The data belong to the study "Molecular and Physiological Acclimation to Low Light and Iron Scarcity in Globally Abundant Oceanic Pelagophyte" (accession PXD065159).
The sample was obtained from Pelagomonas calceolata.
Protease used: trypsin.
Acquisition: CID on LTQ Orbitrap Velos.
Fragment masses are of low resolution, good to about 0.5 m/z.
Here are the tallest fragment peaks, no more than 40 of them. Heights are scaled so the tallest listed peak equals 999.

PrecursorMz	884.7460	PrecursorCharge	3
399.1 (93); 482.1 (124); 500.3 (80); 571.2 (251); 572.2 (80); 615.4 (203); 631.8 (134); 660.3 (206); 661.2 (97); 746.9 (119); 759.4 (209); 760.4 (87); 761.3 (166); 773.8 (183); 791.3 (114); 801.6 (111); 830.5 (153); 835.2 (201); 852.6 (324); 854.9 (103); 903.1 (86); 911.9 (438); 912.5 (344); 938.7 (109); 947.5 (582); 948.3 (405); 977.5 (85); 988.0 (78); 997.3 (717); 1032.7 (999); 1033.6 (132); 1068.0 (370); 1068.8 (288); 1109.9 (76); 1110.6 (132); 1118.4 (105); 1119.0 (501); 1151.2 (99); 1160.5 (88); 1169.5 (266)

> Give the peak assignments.
761.3 -> y6; 977.5 -> y8; 746.9 -> y12++; 854.9 -> y14++; 911.9 -> y15++; 947.5 -> y16++; 1032.7 -> y18++; 1068.0 -> y19++; 1118.4 -> y20++; 1169.5 -> y21++; 759.4 -> b8; 830.5 -> b9; 1160.5 -> b12; 1110.6 -> b21++; 903.1 -> y15-H2O++; 399.1 -> b4-H2O; 500.3 -> b5-H2O; 571.2 -> b6-H2O; 660.3 -> y5 or b7; 997.3 -> y17++ or b19++; 572.2 -> b6-H2O 13C; 760.4 -> b8 13C

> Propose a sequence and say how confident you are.
(ac)-ATTTTAAVANESTERETDTQVEER [99%]

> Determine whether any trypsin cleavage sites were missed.
1 missed: after R15.

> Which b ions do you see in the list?
b8, b9, b12 and b21.

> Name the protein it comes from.
DNA replication licensing factor MCM6 (PCAL00307_LOCUS8226, A0A7S3ZT11), residues 2 to 25.

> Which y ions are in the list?
y6, y8, y12, y14, y15, y16, y18, y19, y20 and y21.